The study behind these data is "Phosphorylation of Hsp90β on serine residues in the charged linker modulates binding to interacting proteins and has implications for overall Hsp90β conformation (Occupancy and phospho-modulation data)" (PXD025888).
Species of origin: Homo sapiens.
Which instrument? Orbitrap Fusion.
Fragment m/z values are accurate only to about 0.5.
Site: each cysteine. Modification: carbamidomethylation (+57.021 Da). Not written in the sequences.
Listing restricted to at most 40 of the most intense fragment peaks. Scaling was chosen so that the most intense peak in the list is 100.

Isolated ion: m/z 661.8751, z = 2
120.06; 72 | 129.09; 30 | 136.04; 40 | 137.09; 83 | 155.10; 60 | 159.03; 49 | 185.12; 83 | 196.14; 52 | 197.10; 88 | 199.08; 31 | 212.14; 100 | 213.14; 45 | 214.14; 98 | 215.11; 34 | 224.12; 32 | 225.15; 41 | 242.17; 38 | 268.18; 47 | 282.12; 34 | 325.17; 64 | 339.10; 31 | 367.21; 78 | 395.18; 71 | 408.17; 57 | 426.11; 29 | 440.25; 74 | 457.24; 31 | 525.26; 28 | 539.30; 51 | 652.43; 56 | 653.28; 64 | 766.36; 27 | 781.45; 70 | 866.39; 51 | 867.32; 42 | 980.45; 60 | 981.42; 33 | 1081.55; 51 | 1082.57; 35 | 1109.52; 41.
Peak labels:
y1 +K[Label:13C(6)15N(2)]: 155.10
y2 +G: 212.14
y3 +I: 325.17
y4 +D: 440.25
y5 +V: 539.30
y6 +L: 652.43
y7 +E: 781.45
y11: 1081.55
b2 +QL: 242.17
y1-H2O: 137.09
b2-H2O: 224.12
b2-NH3: 225.15
b3-NH3: 282.12
b4-NH3: 339.10
b5-NH3: 426.11
b6-NH3: 525.26
b8-H2O: 766.36
b10-H2O: 980.45
a2: 214.14
b10-H2O isotope: 981.42
y11 isotope: 1082.57
Candidate: QLGGSVELVDIGK[Label:13C(6)15N(2)]
Confidence: 99%
Lower-ranked matches: n/a
Modifications: a heavy SILAC label on K13 | Matched intensity: 52% | Cleavages seen: 8 of 12 | Source protein: Cytosolic non-specific dipeptidase (CNDP2, Q96KP4) | Position in protein: 54-66